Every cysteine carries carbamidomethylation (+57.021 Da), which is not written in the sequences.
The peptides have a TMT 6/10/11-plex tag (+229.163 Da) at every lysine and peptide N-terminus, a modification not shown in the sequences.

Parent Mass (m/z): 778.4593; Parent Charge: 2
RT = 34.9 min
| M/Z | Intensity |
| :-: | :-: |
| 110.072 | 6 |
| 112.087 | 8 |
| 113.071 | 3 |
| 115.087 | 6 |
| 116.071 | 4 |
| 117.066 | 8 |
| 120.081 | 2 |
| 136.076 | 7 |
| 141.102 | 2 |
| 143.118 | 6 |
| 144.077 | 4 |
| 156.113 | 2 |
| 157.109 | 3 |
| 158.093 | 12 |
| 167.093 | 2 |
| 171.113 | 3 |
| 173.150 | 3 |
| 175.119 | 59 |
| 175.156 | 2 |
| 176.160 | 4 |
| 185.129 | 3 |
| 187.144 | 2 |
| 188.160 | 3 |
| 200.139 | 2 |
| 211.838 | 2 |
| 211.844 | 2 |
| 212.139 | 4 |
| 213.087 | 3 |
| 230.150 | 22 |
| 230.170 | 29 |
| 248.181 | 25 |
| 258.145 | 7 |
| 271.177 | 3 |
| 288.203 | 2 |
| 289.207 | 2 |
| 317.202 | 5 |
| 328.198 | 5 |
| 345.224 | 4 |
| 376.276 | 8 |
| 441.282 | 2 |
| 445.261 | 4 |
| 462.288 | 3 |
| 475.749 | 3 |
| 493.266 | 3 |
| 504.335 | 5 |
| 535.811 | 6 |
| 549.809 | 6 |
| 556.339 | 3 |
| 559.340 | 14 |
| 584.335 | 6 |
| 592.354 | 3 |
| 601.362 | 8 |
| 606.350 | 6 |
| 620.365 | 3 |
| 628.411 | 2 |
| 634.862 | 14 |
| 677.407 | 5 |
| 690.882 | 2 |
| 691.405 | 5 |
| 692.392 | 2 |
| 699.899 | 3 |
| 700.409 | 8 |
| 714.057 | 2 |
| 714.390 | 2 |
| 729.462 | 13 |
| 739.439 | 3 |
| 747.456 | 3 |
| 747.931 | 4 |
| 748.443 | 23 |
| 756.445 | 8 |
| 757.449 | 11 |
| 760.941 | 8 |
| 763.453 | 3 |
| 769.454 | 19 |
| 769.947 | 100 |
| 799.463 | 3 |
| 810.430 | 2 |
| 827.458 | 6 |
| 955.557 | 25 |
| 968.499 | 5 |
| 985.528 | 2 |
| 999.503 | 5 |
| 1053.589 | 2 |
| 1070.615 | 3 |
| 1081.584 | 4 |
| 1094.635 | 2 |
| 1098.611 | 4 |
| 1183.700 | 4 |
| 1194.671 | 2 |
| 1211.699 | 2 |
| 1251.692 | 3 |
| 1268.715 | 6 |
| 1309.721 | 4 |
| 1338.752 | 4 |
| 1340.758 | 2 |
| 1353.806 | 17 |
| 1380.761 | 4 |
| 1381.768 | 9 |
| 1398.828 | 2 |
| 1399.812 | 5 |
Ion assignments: 175.119 y_1+ +R; 288.203 y_2+ +L; 345.224 y_3+ +G; 628.411 y_6+ +GLL; 729.462 y_7+ +T; 955.557 y_9+ +PE; 620.365 y_11++ +QR; 317.202 b_1+ +S; 445.261 b_2+ +Q; 601.362 b_3+ +R; 827.458 b_5+ +PE; 985.528 b_7+ +TG; 493.266 b_7++; 1098.611 b_8+ +L; 549.809 b_8++; 1211.699 b_9+ +L; 606.350 b_9++; 1268.715 b_10+ +G; 634.862 b_10++; 691.405 b_11++ +L; 157.109 y_1-H2O+; 158.093 y_1-NH3+; 271.177 y_2-NH3+; 328.198 y_3-NH3+; 441.282 y_4-NH3+; 1094.635 y_10-NH3+; 584.335 b_3-NH3+; 810.430 b_5-NH3+; 968.499 b_7-NH3+; 1081.584 b_8-NH3+; 1194.671 b_9-NH3+; 1251.692 b_10-NH3+; 289.207 a_1+; 799.463 a_5+; 1070.615 a_8+; 1183.700 a_9+; 769.454 p-H2O++; 769.947 p-NH3++; 143.118 int(GL-CO); 171.113 int(GL); 112.087 imm. R-NH3; 230.170 intact tag
Putative IDs: {"SQRPETGLLGLR": "99%"}
Chemical formula: C64[13C]4H119N20[15N]O20; Matched intensity: 57%; Bond coverage: 10 of 11; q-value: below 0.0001; Protein: 3-isopropylmalate dehydrogenase (leuB, Q31N34); Position in protein: 87-98; Residues the ladder does not order: P4-E5

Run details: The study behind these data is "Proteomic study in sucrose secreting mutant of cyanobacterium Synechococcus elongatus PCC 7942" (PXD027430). The sample was prepared from Synechococcus elongatus PCC 7942 = FACHB-805. Protein pellets digested with trypsin in ammonium bicarbonate/trifluoroethanol after TCEP/iodoacetamide; C18 StageTip cleanup; TMT labelling, pooled, SepPak cleanup; nanoLC C18 125 min gradient; Q Exactive HF-X, top-10 HCD. Sample conditions: strain: PCC 7942. The digest was prepared with trypsin.